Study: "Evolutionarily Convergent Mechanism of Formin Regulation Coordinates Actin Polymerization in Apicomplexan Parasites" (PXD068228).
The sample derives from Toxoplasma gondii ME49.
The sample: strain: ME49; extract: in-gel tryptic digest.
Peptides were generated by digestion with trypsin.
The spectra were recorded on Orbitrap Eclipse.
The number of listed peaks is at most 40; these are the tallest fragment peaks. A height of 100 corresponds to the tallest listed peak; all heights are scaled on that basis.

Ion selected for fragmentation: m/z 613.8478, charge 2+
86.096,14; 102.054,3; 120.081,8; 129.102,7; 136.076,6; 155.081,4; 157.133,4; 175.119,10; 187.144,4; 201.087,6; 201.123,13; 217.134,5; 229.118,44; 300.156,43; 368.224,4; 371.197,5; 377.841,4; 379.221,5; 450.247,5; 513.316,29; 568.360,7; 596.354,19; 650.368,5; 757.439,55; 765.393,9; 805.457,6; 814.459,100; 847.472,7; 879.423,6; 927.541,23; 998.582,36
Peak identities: 175.119 (y(1)), 513.316 (y(4)), 757.439 (y(6)), 379.221 (y(6)²⁺), 814.459 (y(7)), 927.541 (y(8)), 998.582 (y(9)), 229.118 (b(2)), 300.156 (b(3)), 201.123 (a(2)), 155.081 (GP internal), 201.087 (EA internal), 86.096 (L/I immonium), 102.054 (E immonium), 120.081 (F immonium)
First choice: VEALGPFPLQR
Reliability: high
Formula: C57H91N15O15
Calculated monoisotopic mass: 1225.6819 Da
Precursor error: -0.7 ppm
Intensity explained: 79%
Bond coverage: 6 of 10
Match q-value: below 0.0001
Organism: Toxoplasma gondii
Neutral mass: 1225.681 Da
Stretches of unproven order: V1-E2, P6-F7, P8-Q10